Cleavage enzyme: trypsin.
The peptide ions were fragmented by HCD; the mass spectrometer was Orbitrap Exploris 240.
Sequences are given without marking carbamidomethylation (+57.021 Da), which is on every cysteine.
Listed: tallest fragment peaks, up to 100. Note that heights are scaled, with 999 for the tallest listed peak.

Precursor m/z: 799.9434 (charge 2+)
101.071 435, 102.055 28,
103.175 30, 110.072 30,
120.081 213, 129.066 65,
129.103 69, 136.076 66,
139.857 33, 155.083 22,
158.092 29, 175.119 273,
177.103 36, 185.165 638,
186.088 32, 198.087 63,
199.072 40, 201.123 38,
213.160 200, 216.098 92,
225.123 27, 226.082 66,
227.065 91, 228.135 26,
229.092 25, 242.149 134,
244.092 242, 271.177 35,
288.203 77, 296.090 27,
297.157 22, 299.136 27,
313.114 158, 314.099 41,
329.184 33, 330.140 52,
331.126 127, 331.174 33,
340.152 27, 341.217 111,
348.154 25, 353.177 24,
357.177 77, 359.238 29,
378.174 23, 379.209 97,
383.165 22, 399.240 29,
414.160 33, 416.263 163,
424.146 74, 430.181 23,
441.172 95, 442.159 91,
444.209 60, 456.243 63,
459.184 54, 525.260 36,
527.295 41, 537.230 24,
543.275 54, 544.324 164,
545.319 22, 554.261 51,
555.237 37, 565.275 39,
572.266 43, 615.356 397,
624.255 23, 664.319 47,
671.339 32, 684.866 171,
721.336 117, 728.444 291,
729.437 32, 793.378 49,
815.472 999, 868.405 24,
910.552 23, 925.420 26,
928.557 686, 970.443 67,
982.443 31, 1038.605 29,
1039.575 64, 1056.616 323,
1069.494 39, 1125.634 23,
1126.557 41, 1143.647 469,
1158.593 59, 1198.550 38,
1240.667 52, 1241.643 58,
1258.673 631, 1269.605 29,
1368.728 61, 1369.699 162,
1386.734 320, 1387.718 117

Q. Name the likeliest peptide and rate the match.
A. VIQDSQLSLAQGAIR
ID confidence: secure, 99%

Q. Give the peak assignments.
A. 175.119 y1 +R, 288.203 y2 +I, 359.238 y3 +A, 416.263 y4 +G, 544.324 y5 +Q, 615.356 y6 +A, 728.444 y7 +L, 815.472 y8 +S, 928.557 y9 +L, 1056.616 y10 +Q, 1143.647 y11 +S, 1258.673 y12 +D, 1386.734 y13 +Q, 213.160 b2 +VI, 341.217 b3 +Q, 456.243 b4 +D, 543.275 b5 +S, 671.339 b6 +Q, 158.092 y1-NH3, 271.177 y2-NH3, 527.295 y5-NH3, 910.552 y9-H2O, 1038.605 y10-H2O, 1125.634 y11-H2O, 1241.643 y12-NH3, 1368.728 y13-H2O, 1369.699 y13-NH3, 684.866 y13-H2O++, 185.165 a2, 129.066 int(GA), 186.088 int(QG), 198.087 int(SQ-H2O), 201.123 int(LS), 216.098 int(SQ), 242.149 int(IQ), 244.092 int(QD), 313.114 int(QDS-H2O), 329.184 int(SQL), 331.126 int(QDS), 357.177 int(IQD), 444.209 int(IQDS), 459.184 int(QDSQ), 101.071 imm Q